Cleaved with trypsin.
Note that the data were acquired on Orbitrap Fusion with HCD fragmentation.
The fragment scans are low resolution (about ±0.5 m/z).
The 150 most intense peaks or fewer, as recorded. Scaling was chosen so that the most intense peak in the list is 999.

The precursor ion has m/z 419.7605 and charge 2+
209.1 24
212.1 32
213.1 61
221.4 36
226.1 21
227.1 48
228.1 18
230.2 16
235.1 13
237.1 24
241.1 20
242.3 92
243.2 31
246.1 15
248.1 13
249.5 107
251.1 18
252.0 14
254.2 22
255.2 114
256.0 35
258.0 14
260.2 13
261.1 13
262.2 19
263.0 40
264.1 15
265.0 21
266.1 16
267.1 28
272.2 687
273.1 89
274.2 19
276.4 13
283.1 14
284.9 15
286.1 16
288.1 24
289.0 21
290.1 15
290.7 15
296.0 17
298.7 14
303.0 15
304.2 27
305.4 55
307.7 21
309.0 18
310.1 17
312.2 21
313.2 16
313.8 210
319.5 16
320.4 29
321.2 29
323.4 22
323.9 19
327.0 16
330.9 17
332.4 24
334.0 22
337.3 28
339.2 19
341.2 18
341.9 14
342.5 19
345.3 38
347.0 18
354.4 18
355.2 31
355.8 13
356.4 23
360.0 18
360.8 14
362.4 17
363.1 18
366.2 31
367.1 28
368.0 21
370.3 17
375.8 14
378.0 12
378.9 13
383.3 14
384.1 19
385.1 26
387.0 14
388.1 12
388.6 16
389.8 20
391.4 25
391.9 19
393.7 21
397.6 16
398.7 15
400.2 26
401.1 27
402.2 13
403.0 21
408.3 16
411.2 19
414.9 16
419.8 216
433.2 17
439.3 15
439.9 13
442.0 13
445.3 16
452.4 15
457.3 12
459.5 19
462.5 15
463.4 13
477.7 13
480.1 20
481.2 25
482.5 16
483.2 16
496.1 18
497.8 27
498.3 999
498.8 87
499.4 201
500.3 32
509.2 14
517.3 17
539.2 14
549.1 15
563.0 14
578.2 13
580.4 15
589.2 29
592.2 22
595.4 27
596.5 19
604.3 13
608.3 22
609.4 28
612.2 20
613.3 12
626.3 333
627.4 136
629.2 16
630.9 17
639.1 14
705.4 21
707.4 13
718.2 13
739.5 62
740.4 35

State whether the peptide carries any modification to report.
No.

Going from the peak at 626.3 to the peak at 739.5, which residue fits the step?
The separation is 113.2, consistent with leucine or isoleucine (L/I) at residue mass 113.1.

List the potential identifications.
VLKPEPR
Estimated confidence: 99%
Also possible: -

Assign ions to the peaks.
b2 213.1, y4++ 249.5, y2-H2O 254.2, y2-NH3 255.2, y2 272.2, y5++ 313.8, b3-H2O 323.4, y4-NH3 481.2, y4 498.3, y5-H2O 608.3, y5 626.3, y5 isotope 627.4, y6 739.5, y6 isotope 740.4

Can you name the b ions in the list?
b2.

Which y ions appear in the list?
y2, y4, y5 and y6.

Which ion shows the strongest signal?
Ion: y4. m/z: 498.3. Corresponds to the last 4 residues (PEPR), charge 1+.

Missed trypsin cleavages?
The peptide contains none.